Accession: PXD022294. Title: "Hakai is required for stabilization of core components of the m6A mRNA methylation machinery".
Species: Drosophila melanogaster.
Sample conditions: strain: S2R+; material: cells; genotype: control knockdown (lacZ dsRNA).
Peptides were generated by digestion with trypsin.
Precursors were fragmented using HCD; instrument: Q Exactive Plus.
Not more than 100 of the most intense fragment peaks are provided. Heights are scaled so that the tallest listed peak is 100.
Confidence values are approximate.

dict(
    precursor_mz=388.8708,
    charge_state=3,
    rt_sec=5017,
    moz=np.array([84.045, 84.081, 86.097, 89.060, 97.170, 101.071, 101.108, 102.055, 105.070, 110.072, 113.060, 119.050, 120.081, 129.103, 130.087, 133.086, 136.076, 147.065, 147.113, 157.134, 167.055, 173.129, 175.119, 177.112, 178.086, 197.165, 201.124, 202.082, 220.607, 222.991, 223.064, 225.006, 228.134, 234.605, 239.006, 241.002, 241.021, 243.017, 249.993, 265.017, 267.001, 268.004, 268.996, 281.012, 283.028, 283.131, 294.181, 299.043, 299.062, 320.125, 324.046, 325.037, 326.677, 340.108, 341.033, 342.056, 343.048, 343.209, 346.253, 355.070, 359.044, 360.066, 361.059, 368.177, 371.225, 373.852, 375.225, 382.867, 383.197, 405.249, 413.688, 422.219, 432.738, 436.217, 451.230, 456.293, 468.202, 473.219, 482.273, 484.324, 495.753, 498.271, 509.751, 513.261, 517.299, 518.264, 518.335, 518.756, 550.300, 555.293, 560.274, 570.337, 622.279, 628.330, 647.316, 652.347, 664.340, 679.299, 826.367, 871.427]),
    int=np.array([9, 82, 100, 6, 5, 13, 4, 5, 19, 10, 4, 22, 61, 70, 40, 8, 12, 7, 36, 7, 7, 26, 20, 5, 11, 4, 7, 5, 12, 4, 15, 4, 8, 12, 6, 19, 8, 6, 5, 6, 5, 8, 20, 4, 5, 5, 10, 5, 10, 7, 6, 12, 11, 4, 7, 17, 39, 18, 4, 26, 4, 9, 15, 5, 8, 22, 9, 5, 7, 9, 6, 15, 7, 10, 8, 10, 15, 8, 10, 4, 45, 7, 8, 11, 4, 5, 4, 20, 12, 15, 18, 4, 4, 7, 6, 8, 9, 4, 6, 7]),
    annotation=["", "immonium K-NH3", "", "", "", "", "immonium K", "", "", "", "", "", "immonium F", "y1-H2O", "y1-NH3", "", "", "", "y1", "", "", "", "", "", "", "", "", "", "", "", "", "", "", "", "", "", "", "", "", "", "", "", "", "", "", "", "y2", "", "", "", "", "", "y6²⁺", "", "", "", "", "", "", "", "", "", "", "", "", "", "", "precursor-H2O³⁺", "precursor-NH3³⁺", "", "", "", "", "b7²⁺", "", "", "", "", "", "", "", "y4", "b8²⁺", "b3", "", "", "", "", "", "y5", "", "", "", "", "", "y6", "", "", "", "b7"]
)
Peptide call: C[+125.0477]RKPGGFFK (99%)
Mods: N-ethylmaleimide on C1; Formula: C54H81N15O12S; Calculated monoisotopic mass: 1163.5910 Da; Precursor error: -0.4 ppm; Explained intensity: 30%; Cleavages seen: 5 of 8; Protein: N-terminal kinase-like protein (yata, Q9VAH7); Location: 261-269; Observed mass: 1163.591 Da